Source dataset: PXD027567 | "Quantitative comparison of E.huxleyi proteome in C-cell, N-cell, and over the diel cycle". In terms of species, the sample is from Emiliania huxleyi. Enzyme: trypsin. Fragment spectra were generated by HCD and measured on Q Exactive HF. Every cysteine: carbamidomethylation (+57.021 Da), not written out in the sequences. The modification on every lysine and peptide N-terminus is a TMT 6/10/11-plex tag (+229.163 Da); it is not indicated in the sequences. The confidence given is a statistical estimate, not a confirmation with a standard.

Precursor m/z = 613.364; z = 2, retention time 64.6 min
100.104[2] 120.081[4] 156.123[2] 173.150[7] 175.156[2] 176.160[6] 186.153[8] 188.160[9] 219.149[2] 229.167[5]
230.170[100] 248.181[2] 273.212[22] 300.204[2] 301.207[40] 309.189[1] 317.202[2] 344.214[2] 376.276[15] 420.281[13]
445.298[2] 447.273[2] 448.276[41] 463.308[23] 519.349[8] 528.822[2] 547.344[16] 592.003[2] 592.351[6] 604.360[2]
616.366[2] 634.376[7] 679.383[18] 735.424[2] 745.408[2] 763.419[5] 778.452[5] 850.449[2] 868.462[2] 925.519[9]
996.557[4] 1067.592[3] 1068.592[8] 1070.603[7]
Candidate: AFVSESK (prob. 99%)
Chemical formula: C50[13C]8H94N10[15N]2O16 | Theoretical neutral mass: 1224.7120 Da | Matched intensity: 81% | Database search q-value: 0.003 | Source protein: Light harvesting protein (Lhcf24, R1DAV6) | Protein positions: 221-227 | Species: Emiliania huxleyi
Peak labels: 230.170 = cleaved tag; 448.276 = b(2); 301.207 = b(1); 463.308 = y(2); 273.212 = a(1); 679.383 = y(4); 547.344 = b(3); 376.276 = y(1); 420.281 = a(2); 925.519 = y(6); 519.349 = a(3); 634.376 = b(4); 592.351 = y(3); 763.419 = b(5); 778.452 = y(5); 120.081 = F immonium; 616.366 = b(4)-H2O; 850.449 = b(6); 735.424 = a(5); 445.298 = y(2)-H2O; 745.408 = b(5)-H2O; 604.360 = p-H2O²⁺